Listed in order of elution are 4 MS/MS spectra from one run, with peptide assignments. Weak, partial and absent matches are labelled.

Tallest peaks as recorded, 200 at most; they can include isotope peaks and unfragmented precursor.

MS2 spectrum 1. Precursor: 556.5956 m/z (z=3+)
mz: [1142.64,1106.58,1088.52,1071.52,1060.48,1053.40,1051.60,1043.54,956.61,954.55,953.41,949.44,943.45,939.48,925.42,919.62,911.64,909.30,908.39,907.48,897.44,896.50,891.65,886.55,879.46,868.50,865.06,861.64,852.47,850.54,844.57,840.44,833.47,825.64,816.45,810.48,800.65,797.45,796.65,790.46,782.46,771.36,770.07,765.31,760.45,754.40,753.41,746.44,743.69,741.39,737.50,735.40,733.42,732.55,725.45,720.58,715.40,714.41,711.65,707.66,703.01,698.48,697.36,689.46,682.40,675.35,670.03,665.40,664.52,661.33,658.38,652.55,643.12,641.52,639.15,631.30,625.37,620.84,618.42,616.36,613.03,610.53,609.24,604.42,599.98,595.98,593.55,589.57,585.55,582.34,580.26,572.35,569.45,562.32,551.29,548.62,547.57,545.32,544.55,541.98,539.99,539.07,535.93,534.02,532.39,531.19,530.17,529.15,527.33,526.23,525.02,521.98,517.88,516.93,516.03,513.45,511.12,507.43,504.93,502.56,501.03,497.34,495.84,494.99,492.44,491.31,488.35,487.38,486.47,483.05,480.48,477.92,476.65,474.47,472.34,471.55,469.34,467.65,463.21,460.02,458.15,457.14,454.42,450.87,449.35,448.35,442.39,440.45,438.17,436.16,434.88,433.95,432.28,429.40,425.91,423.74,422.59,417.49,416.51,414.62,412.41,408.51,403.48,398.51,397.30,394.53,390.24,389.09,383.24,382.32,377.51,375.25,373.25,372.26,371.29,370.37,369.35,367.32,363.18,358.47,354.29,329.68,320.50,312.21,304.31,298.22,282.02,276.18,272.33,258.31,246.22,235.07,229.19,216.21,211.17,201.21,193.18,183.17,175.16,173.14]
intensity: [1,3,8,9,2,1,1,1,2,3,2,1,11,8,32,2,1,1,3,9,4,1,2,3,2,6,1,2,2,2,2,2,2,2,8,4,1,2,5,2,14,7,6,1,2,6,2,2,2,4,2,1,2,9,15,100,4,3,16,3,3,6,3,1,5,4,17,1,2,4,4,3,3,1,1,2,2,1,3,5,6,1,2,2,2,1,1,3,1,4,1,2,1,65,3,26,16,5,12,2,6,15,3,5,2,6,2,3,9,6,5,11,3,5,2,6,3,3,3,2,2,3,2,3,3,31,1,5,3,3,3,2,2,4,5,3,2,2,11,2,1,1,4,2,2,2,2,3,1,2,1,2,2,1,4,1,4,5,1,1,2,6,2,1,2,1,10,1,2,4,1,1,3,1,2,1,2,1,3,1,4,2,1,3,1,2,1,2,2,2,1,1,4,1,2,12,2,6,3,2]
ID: EVTNRNGN(deam)GYATNTR
Estimated probability: 90%
Competing matches: EVTNRN(deam)GNGYATNTR [5%]
Mods: deamidation on N8 | Formula: C66H106N24O27 | Mass error: -0.6 ppm
Assignments for the leading candidate:
  175.16 y1
  201.21 a2
  229.19 b2
  276.18 y2
  312.21 b3-H2O
  390.24 y3
  463.21 b9-H2O++
  491.31 y4
  492.44 y4 13C
  562.32 y5
  582.34 b5-H2O
  670.03 y12++
  714.41 b6
  720.58 y13++
  725.45 y6
  771.36 b7
  782.46 y7
  897.44 y8
  925.42 b9-H2O
  943.45 b9
  954.55 y9
  1106.58 b10

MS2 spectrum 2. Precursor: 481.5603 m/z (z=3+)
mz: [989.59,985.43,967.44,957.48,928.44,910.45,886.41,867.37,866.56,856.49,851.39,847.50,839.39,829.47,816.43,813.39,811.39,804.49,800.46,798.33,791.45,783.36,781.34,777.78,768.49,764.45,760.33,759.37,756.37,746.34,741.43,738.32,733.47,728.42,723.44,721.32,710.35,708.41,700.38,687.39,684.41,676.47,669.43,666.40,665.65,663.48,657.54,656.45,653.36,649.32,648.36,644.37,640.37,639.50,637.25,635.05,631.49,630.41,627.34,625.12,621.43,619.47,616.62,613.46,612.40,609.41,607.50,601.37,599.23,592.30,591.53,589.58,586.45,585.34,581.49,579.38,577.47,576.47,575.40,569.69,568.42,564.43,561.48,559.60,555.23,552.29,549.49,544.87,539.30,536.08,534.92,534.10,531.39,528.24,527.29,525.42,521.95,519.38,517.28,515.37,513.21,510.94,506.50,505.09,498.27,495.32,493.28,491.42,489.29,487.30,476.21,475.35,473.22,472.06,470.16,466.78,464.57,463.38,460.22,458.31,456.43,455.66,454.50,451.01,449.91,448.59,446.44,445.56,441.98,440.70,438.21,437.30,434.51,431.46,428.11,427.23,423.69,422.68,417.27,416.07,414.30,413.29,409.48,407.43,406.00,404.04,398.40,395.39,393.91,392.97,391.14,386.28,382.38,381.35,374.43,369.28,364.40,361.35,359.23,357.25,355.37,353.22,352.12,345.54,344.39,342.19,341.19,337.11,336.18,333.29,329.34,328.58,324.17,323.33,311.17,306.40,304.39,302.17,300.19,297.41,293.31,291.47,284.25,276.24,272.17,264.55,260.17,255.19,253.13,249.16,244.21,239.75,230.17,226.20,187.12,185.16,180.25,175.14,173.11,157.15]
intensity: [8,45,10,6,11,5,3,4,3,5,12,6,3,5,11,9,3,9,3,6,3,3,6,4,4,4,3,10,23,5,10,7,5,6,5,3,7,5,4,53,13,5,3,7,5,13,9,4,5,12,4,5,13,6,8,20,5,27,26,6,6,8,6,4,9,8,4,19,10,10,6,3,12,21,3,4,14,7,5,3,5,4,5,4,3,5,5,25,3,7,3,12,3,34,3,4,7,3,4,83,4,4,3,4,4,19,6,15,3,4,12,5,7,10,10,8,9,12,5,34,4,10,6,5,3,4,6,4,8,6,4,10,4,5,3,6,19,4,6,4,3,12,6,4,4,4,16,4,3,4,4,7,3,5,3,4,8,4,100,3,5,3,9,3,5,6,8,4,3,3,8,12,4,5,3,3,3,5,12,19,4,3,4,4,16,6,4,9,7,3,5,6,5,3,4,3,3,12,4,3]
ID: FQHDVED(cam)GVSPR
Estimated probability: 45%
Competing matches: FQHDVE(cam)DGVSPR [15%]; (cam)-FQHDVEDGVSPR [10%]; something unlisted [30%]
Assignments for the leading candidate:
  175.14 y1
  255.19 y2-NH3
  272.17 y2
  276.24 b2
  359.23 y3
  413.29 b3
  414.30 b3 13C
  458.31 y4
  515.37 y5
  528.24 b4
  577.47 b10-H2O++
  627.34 b5
  635.05 b11++
  687.39 y6
  756.37 b6
  816.43 y7
  928.44 b7
  967.44 b8-H2O
  985.43 b8

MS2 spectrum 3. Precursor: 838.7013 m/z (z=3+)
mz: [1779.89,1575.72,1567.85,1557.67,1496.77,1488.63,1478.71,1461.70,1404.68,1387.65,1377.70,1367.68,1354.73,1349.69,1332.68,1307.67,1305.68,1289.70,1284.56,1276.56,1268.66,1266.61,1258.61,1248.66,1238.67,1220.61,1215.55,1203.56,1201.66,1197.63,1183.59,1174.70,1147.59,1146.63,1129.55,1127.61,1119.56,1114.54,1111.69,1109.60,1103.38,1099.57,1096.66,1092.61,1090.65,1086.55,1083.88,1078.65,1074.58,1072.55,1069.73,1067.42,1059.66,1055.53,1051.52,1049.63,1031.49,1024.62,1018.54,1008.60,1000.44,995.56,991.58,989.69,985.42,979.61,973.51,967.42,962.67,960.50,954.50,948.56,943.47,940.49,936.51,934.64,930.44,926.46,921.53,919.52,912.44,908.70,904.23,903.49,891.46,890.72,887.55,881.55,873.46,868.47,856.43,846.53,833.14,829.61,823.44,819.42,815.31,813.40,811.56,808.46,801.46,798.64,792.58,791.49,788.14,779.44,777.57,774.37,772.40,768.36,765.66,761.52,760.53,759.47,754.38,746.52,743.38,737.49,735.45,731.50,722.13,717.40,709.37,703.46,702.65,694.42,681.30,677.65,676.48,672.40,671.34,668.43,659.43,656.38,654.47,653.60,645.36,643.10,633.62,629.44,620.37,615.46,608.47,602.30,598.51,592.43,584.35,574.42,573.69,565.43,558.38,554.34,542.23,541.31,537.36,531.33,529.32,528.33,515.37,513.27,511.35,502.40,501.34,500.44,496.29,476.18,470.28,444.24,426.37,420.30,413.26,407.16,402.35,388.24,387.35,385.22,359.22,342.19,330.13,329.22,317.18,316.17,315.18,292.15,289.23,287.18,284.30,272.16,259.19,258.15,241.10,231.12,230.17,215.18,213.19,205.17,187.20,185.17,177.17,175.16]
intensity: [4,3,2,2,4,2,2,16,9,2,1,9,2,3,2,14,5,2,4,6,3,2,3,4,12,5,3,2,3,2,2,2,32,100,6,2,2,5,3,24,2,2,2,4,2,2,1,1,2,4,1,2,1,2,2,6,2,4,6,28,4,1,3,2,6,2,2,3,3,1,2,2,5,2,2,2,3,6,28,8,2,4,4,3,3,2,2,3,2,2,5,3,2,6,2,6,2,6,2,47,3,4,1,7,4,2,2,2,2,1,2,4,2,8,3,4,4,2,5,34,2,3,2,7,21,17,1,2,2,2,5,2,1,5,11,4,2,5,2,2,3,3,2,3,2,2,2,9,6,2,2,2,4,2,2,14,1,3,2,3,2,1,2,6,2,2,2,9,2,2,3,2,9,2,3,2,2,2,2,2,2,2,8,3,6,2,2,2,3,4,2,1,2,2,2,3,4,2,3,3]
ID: not identified

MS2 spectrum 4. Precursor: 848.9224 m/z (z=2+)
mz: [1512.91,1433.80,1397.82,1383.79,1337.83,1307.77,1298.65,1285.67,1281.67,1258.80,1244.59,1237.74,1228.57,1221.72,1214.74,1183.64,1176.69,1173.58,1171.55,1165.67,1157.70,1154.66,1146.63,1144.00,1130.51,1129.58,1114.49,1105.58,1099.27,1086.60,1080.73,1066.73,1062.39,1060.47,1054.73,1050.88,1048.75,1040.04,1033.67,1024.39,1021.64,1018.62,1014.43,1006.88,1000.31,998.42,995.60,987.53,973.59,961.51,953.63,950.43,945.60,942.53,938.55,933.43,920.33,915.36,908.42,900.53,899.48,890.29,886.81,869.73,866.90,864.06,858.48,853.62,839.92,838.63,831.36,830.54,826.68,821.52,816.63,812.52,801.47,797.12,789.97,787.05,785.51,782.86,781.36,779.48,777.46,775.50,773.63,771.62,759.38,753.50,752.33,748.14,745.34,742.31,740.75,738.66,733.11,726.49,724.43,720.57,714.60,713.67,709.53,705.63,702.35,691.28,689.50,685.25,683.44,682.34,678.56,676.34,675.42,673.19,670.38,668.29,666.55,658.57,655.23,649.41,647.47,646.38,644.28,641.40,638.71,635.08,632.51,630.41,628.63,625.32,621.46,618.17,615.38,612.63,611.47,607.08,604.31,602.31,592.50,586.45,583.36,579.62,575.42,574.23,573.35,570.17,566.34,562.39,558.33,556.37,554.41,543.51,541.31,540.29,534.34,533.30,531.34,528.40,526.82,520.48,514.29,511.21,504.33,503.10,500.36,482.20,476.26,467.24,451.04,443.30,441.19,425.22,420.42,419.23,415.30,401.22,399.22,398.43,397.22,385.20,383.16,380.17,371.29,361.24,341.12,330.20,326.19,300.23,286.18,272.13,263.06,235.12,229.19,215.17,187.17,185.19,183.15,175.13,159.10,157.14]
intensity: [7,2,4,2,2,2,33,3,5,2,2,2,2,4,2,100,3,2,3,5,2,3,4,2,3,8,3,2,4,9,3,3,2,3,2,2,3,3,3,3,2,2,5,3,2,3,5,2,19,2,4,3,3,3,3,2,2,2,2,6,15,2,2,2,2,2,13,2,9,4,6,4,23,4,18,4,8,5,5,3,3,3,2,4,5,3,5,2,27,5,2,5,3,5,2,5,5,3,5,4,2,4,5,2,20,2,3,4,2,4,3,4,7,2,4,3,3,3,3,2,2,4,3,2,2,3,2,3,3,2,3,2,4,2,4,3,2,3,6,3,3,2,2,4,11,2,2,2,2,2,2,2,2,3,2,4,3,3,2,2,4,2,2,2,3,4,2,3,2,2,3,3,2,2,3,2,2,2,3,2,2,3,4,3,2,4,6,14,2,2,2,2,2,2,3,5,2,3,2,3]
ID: ALDVDPLDVPETAE(cam)R
Estimated probability: 75%
Competing matches: something unlisted [25%]
Assignments:
  175.13 y1
  185.19 b2
  300.23 b3
  361.24 y2
  371.29 a4
  399.22 b4
  514.29 b5
  533.30 y4
  724.43 b7
  759.38 y6
  821.52 b8-H2O
  839.92 p-H2O++
  858.48 y7
  938.55 b9
  973.59 y8
  1086.60 y9
  1146.63 b11-H2O
  1165.67 y10-H2O
  1183.64 y10
  1281.67 y11-NH3
  1298.65 y11
  1397.82 y12

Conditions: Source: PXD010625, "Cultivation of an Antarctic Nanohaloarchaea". Recorded for this sample: run type: fraction series; organism: Candidatus Nanohaloarchaeum antarcticus with Halorubrum lacusprofundi (enrichment co-culture); material: cells (whole cell protein extract); extract: SDS-PAGE gel slice, in-gel trypsin digest; fraction: gel slice 95-175 kDa. Enzyme used for proteolysis: trypsin. Spectra from Orbitrap Fusion Lumos. Expect fragment mass errors of up to 0.5 m/z.